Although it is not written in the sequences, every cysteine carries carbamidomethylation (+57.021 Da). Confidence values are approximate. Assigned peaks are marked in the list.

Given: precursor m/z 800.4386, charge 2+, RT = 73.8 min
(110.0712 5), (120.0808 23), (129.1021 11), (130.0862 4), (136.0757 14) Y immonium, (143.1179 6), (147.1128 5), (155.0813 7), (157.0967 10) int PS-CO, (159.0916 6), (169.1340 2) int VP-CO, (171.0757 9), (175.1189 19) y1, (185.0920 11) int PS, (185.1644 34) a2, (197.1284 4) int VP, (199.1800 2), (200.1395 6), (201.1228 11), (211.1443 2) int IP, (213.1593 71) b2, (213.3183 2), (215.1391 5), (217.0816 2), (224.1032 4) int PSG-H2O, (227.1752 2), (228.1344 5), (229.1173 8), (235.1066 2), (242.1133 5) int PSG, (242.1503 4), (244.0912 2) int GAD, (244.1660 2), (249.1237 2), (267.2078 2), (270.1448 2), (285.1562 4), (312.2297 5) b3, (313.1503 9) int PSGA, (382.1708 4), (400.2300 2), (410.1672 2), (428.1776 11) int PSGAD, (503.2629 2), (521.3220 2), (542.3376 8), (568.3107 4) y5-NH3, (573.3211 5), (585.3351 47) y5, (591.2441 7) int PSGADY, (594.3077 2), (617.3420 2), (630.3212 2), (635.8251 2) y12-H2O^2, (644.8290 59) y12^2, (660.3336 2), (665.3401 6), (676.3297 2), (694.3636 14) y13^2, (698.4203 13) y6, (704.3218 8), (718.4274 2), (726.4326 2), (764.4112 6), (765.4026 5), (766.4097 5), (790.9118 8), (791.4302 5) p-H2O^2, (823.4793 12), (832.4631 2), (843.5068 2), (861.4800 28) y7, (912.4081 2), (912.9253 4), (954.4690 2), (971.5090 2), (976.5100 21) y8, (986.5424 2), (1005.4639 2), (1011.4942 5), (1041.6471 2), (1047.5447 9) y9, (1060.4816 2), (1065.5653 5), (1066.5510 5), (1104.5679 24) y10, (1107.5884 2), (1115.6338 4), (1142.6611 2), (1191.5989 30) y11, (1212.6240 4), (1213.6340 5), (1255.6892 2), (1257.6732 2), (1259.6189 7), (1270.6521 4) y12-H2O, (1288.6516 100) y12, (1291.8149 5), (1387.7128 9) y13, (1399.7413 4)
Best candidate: IVVPSGADYIPALER (confidence 99%)
Chemical formula: C73H118N18O22
Calculated mass: 1598.8668 Da
Error: -2.6 ppm
Bond coverage: 10 of 14
Protein's organism: Homo sapiens
Neutral mass: 1598.863 Da
Order not shown by the fragments: I1-V2, P11-E14

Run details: Sampled organism(s): Homo sapiens. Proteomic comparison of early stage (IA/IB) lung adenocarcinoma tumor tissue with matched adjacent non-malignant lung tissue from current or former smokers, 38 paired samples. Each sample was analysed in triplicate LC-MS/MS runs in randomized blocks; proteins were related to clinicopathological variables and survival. Tandem mass spectra were obtained by HCD.